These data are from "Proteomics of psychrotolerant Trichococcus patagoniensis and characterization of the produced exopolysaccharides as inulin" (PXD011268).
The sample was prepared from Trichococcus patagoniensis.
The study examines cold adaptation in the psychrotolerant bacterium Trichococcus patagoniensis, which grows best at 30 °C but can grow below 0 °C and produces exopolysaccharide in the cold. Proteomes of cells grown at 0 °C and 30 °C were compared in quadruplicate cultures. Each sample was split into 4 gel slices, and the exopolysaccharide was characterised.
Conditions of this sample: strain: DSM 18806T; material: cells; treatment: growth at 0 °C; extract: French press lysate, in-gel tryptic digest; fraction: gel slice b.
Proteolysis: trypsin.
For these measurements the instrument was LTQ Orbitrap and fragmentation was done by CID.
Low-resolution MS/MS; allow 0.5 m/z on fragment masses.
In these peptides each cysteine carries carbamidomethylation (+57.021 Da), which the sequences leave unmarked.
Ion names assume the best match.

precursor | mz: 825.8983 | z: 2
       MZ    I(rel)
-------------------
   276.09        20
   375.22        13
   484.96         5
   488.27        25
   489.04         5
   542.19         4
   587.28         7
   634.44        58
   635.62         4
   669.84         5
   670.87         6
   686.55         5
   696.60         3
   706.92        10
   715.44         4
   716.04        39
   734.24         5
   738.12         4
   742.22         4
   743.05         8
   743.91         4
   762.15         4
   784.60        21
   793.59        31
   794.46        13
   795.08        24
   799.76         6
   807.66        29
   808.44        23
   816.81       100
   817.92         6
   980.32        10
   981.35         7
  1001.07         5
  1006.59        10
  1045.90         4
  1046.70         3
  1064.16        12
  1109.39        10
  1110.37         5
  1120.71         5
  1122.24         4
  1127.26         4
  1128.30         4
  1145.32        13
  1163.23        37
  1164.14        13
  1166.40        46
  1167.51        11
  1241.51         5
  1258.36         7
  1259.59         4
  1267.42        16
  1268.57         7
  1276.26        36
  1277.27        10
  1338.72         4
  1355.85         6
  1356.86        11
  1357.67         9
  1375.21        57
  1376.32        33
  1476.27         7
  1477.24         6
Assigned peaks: 816.81: precursor-H2O++, 634.44: y11++, 1375.21: b12, 1166.40: y10, 716.04: y12++, 1163.23: b10, 1276.26: b11, 1376.32: b12 isotope, 488.27: y4, 276.09: y2, 1267.42: y11, 1164.14: b10 isotope, 375.22: y3, 1145.32: b10-H2O, 1064.16: b9, 1167.51: y10 isotope, 706.92: y12-H2O++, 980.32: y8, 1109.39: y9, 1277.27: b11 isotope, 981.35: y8 isotope, 1258.36: b11-H2O, 1268.57: y11 isotope, 587.28: y5, 1110.37: y9 isotope, 484.96: b4, 542.19: b5
Best candidate: GYYTGEM[Oxidation]M[Oxidation]VVLVTR
Confidence in the match: firm
Modified residues: oxidation on M7 and oxidation on M8
Chemical formula: C72H115N17O23S2
Theoretical neutral mass: 1649.7793 Da
Precursor error: +1.7 ppm
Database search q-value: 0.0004
From protein: 23S rRNA m(5)U-1939 methyltransferase (C8U37_10689, A0A2T5IMB5)
Species: Trichococcus patagoniensis
Neutral mass: 1649.782 Da
Order not shown by the fragments: G1-Y2, M7-V9, T13-R14